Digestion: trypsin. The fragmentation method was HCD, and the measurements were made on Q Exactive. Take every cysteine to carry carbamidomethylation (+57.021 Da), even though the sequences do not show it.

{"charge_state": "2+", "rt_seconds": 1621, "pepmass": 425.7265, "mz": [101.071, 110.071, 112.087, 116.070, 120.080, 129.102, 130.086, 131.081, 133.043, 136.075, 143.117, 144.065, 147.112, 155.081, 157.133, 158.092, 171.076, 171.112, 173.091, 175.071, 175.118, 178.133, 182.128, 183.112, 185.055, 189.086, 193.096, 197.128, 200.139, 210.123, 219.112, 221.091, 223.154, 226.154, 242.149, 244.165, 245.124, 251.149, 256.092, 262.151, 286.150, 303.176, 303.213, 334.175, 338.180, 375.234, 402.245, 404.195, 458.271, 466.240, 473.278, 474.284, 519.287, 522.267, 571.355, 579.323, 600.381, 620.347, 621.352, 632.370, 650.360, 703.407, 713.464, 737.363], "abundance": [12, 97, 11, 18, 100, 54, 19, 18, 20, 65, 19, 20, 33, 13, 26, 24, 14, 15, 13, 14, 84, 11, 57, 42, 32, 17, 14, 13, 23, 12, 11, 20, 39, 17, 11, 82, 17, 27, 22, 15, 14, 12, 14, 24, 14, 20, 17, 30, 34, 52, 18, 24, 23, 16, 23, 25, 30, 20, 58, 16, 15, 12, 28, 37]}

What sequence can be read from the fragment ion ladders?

The precursor appears at m/z 425.7265 with charge 2+; its neutral mass is 849.438 Da.

y-ion series, C-terminus onward, starting at 19.018 (water plus a proton):
y1 147.112: +128.094 = K
y2 244.165: +97.053 = P
y3 404.195: +160.030 = C(+57.02)
y 737.363: +333.168 = a gap of unknown composition
From the last y ion to the whole peptide (MH+): 113.08 = L/I

Series: b; read from: N-terminus; start: a proton (1.007):
b2 171.112: +170.105 = possibly A + V, or G + L/I
b3 334.175: +163.063 = Y

Between the cleavages of b 171.112 and y 737.363, by the precursor mass: 57.02 = G
Between the cleavages of b 334.175 and y 404.195, by the precursor mass: 113.08 = L/I

IGYLCPK, calculated mass 849.442 Da, is the peptide that was matched. Telling L from I takes more than these masses.

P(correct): 99%
Assignments: 129.102 [y1-H2O]; 130.086 [y1-NH3]; 133.043 [immonium C(cam)]; 136.075 [immonium Y]; 143.117 [a2]; 147.112 [y1]; 171.112 [b2]; 226.154 [y2-H2O]; 244.165 [y2]; 334.175 [b3]; 404.195 [y3]; 737.363 [y6]